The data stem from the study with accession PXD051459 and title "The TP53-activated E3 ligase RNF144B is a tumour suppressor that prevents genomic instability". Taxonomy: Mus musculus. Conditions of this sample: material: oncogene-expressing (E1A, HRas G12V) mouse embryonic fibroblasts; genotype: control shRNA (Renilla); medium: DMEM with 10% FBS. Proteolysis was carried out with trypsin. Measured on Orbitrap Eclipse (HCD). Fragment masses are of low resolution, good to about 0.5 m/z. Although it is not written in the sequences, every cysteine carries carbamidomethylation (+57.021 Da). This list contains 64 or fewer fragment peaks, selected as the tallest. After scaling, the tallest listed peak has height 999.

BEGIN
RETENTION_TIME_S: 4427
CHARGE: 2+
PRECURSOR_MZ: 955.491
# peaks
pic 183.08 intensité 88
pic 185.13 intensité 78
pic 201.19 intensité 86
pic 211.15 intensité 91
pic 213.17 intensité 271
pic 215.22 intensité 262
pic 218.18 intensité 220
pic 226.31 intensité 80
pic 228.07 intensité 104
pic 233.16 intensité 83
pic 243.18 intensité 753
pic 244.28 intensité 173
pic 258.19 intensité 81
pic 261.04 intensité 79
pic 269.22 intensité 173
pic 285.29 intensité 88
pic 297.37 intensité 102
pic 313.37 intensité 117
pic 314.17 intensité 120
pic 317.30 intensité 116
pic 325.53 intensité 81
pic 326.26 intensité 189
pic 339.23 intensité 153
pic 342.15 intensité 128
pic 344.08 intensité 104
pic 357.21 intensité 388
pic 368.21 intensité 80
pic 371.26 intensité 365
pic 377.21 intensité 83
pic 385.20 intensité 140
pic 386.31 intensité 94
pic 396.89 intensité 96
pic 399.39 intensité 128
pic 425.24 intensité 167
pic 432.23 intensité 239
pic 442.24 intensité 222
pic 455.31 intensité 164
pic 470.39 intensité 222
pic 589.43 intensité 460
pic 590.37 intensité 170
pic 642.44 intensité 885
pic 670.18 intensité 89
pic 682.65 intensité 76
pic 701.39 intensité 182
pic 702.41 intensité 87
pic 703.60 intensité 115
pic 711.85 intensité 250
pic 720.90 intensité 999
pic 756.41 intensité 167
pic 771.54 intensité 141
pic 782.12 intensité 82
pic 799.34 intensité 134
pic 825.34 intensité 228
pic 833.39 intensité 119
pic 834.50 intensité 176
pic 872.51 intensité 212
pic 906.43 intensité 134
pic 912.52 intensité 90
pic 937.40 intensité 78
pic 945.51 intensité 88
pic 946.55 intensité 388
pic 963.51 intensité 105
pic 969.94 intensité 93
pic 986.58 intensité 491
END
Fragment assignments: y_2 (218.18); y_3 (317.30); y_4 (432.23); y_6 (642.44); y_7 (771.54); y_8 (872.51); y_9 (986.58); y_13++ (720.90); y_14++ (756.41); y_16++ (834.50); b_2 (243.18); b_3 (342.15); b_4 (399.39); b_5 (470.39); y_2-NH3 (201.19); b_9-H2O (906.43); a_2 (215.22); a_3 (314.17); a_4 (371.26); a_5 (442.24); prec-H2O++ (946.55)
Match: IEVGAPDLENTEPIDVAK
How sure: 99%
Theoretical neutral mass: 1908.9680 Da
Backbone bonds with an ion: 11 of 17
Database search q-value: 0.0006
Residues the ladder does not order: I1-E2, P6-E9, P13-I14, A17-K18